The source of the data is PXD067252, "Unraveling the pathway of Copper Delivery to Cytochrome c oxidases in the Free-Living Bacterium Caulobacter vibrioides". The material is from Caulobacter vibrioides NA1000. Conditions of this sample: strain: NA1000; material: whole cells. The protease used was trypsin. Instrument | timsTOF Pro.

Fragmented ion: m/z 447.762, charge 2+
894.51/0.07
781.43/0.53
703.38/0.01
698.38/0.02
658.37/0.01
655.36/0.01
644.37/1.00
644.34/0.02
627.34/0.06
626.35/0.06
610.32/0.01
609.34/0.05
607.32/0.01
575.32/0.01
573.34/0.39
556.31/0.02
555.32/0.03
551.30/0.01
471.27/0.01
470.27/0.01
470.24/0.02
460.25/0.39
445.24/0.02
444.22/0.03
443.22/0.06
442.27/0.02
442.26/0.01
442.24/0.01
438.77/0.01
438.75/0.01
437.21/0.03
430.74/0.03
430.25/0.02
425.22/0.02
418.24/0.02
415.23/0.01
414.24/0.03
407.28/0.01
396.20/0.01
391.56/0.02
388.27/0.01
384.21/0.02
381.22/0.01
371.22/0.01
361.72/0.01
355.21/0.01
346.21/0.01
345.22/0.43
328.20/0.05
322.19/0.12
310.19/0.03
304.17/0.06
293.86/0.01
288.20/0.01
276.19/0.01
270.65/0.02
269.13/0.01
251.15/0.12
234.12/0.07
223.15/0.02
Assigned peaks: 288.20 y2; 345.22 y3; 460.25 y4; 573.34 y5; 644.37 y6; 781.43 y7; 251.15 b2; 322.19 b3; 607.32 b6; 328.20 y3-NH3; 442.24 y4-H2O; 443.22 y4-NH3; 556.31 y5-NH3; 627.34 y6-NH3; 304.17 b3-H2O; 703.38 b7-NH3; 223.15 a2; 438.75 prec-H2O 2+; 894.51 prec; 437.21 int(HALN[Deamidated])
Match: LHALN[Deamidated]GLR [99%]
Modified residues: deamidation on N5
Formula: C39H67N13O11
Monoisotopic mass: 893.5083 Da
Intensity explained: 81%
Bonds covered: 6 of 7
Measured neutral mass: 893.509 Da
Order taken from the database: L7-R8